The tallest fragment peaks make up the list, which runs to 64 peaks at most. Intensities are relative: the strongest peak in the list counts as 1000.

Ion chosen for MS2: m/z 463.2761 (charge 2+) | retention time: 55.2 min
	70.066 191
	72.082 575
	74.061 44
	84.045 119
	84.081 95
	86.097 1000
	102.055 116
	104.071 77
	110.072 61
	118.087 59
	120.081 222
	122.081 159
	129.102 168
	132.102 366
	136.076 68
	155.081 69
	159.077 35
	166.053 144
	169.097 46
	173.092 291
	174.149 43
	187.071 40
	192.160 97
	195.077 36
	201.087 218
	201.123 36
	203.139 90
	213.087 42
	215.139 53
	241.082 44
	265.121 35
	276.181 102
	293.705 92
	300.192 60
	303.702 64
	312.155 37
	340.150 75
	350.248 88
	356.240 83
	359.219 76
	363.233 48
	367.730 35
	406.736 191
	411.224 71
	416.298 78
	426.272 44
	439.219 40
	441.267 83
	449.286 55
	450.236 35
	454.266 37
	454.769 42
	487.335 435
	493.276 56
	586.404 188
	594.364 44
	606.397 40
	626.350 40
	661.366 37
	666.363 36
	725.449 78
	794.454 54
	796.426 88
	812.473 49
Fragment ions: 132.102 is y1, 416.298 is y3, 487.335 is y4, 586.404 is y5, 293.705 is y5 2+, 350.248 is y6 2+, 340.150 is b3, 439.219 is b4, 666.363 is b6, 794.454 is b7, 84.045 is a1, 312.155 is a3, 411.224 is a4, 356.240 is int ARK, 72.082 is Imm-V, 84.081 is Imm-K-NH3, 86.097 is Imm-L/I
Rank 1: (-17.03)-QDLVARKL (very high)
Elemental formula: C41H72N12O12
Calculated monoisotopic mass: 924.5393 Da
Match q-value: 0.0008
From protein: Pleckstrin homology domain-containing family O member 1 (PLEKHO1, Q53GL0)
Protein positions: 309-316
Protein's organism: Homo sapiens
Precursor neutral mass: 924.538 Da

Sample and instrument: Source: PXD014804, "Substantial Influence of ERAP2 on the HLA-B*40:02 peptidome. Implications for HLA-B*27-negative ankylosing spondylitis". Organism(s): Homo sapiens. The peptides were not produced by a protease digestion step. Instrument: Q Exactive; fragmentation: HCD.